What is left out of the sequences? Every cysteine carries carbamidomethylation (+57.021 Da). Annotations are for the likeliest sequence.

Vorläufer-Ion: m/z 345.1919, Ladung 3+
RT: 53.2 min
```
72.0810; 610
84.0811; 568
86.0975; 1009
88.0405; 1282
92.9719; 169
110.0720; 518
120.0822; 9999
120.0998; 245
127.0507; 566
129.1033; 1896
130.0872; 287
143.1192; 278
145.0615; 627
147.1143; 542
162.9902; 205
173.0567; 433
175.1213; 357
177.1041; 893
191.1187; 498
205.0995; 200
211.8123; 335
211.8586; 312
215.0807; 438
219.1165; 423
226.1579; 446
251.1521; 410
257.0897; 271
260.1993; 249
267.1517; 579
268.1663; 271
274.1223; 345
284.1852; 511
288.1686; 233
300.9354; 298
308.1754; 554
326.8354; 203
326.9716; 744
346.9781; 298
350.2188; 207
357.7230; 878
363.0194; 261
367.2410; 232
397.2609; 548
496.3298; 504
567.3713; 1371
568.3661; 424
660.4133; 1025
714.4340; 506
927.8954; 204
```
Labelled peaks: 147.11 = y1; 260.20 = y2; 397.26 = y3; 496.33 = y4; 567.37 = y5; 284.19 = y5²⁺; 714.43 = y6; 357.72 = y6²⁺; 173.06 = b2; 129.10 = y1-H2O; 130.09 = y1-NH3; 88.04 = a1; 145.06 = a2; 177.10 = internal GF-CO; 191.12 = internal FA-CO; 205.10 = internal GF; 219.12 = internal FA; 251.15 = internal HL; 308.18 = internal AVH; 72.08 = immonium V; 84.08 = immonium K-NH3; 86.10 = immonium L/I; 110.07 = immonium H; 120.08 = immonium F
Sequence: DGFFAVHLK - 0.99
Calculated monoisotopic mass: 1032.5393 Da | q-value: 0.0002 | Organism: Homo sapiens

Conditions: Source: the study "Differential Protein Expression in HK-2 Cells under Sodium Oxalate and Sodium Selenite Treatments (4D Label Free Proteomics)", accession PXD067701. organism=Homo sapiens. Recorded for this sample: strain: HK-2; material: cells. Enzymatic digestion was performed using trypsin. For these measurements the instrument was Q Exactive and fragmentation was done by HCD.